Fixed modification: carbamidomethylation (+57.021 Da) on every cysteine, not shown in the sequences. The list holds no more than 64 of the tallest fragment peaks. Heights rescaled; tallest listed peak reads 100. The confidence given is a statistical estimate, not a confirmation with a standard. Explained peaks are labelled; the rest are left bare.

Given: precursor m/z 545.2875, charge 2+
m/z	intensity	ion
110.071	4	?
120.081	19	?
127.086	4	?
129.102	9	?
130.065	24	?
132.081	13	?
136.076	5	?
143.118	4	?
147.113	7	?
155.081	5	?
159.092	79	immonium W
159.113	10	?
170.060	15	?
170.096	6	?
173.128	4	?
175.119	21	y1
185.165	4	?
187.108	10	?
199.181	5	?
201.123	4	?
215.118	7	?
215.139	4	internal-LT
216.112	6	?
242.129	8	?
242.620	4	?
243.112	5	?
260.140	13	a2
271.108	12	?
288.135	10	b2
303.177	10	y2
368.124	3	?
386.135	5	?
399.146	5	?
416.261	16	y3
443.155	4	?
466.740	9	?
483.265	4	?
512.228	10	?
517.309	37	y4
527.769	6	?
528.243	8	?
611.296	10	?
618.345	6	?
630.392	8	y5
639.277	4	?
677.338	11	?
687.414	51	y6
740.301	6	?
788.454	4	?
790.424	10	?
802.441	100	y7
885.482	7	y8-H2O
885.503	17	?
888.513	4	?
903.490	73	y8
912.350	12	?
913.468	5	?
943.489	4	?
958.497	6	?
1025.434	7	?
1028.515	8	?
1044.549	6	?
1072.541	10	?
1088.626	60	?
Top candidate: WTDGLTLQR
Conf.: 0.99
Other candidates: none
Elemental formula: C48H76N14O15
Monoisotopic mass: 1088.5615 Da
Bonds covered: 8 of 8
Order not shown by the fragments: none

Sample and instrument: The sample is from Nicotiana benthamiana. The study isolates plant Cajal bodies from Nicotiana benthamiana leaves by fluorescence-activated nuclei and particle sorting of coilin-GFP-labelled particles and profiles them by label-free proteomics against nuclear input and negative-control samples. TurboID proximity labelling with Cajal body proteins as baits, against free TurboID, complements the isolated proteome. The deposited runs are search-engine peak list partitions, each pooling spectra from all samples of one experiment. Sample conditions: material: leaf nuclear fractions and isolated Cajal bodies; extract: fluorescence-activated sorted nuclei and particles, crosslink reversed; method: label-free, Orbitrap Exploris 480, top20 HCD; pooled peak list. Protein cleavage by trypsin. Where isotope peaks gave a fragment's charge, it was converted to its singly charged m/z.